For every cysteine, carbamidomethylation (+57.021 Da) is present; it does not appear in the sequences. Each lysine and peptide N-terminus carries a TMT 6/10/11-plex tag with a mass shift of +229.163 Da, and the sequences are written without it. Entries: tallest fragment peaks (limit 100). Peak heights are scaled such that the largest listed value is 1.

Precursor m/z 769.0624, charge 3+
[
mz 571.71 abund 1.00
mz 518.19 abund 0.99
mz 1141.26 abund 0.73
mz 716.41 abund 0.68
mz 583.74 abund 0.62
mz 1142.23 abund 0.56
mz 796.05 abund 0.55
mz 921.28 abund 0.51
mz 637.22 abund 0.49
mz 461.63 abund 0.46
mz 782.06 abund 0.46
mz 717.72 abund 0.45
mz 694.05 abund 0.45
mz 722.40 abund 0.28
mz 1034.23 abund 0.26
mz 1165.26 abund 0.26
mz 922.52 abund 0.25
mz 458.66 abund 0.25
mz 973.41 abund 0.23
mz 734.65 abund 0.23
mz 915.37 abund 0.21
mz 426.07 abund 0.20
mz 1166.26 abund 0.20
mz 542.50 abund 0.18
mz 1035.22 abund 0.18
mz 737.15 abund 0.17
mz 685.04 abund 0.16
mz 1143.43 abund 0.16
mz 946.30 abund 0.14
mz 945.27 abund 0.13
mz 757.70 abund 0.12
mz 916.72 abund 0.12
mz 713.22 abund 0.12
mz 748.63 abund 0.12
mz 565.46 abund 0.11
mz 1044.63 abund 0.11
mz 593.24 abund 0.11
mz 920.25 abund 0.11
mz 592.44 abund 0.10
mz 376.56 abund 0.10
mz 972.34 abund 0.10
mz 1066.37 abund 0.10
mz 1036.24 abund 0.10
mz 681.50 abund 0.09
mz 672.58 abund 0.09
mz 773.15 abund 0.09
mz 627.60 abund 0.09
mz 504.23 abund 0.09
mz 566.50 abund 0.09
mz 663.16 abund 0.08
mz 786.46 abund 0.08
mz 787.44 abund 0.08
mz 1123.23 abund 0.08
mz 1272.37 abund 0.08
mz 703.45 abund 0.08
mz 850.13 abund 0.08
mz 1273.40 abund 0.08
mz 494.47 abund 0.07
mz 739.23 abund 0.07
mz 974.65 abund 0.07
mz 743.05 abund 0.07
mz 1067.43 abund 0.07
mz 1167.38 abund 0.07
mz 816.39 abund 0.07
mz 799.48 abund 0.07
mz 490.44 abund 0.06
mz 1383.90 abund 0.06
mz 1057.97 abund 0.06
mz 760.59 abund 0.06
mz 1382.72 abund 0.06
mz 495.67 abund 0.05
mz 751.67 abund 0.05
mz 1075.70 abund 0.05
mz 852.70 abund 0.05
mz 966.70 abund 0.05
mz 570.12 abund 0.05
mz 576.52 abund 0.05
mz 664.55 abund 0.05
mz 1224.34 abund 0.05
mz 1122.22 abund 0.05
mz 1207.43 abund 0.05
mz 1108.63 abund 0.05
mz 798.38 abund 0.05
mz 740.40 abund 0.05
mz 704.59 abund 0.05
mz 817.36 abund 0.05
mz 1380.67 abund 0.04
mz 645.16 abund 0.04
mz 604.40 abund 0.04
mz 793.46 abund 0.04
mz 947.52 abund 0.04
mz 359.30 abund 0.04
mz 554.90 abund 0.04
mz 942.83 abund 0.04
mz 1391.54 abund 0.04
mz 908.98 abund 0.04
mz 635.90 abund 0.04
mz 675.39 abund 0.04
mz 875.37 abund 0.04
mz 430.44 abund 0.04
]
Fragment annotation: y2 (490.44), y7++ (518.19), b9++ (592.44), b4 (604.40), b10++ (635.90), b5 (703.45), b5 M+1 (704.59), y4 (716.41), b13-H2O++ (786.46), b6-H2O (798.38), b6 (816.39), b7 or y15++ (945.27)
Candidates, best first:
1. EGTSVLEHTSDGFPENK (prob. 99%)
Modifications: only the fixed ones; Molecular formula: C94[13C]8H159N23[15N]2O35; Mass error: +0.6 ppm; Explained intensity: 15%; Bond coverage: 7 of 16; Order taken from the database: E1-S4, E7-T9, D11-F13, P14-E15, N16-K17

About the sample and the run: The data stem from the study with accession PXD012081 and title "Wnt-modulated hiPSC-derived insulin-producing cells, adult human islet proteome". This one is from Homo sapiens. Sample details: run type: fraction series; material: hiPSC-derived pancreatic endocrine cells and adult pancreatic islets (mixed in TMT pool); extract: basic pH reversed-phase peptide fraction. Proteolysis: trypsin. MS instrument: Orbitrap Fusion | fragmentation: CID. Low-resolution MS/MS; allow 0.5 m/z on fragment masses.